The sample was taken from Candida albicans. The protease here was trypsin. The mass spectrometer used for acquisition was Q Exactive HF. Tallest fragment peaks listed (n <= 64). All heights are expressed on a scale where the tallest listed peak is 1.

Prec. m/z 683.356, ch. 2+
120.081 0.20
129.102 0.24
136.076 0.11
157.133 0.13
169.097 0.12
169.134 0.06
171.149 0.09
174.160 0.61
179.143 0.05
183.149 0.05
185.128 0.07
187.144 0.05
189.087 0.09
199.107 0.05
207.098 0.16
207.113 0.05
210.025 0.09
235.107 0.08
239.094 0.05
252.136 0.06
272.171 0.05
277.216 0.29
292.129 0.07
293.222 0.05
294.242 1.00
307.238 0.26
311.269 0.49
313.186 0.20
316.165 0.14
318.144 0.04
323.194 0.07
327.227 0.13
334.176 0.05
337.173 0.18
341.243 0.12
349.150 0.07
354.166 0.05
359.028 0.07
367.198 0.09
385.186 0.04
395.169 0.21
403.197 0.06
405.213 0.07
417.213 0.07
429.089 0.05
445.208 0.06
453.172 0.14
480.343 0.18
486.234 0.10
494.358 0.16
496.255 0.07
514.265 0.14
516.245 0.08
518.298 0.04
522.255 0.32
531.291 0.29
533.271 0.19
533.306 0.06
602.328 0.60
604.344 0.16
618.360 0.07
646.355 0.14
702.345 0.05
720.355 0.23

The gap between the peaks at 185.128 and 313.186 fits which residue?
The separation is 128.058, consistent with glutamine (Q) at residue mass 128.059.

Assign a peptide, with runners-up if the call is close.
AIQYGIPTPAFST
Confidence: high, 99%

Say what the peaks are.
mz,ion
207.098,y2
354.166,y3
522.255,y5
720.355,y7
185.128,b2
313.186,b3
533.271,b5
646.355,b6
189.087,y2-H2O
702.345,y7-H2O
516.245,b5-NH3
157.133,a2
618.360,a6
316.165,int PAF
334.176,int YGI
349.150,int QYG
367.198,int PTPA
403.197,int PAFS
405.213,int IQY
417.213,int TPAF
514.265,int PTPAF
120.081,imm. F
136.076,imm. Y

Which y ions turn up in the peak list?
y2, y3, y5 and y7.

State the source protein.
6-phosphogluconate dehydrogenase, decarboxylating (DOR14, O13287), residues 440 to 452 (other genes whose proteins hold it: 1).

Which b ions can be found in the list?
b2, b3, b5 and b6.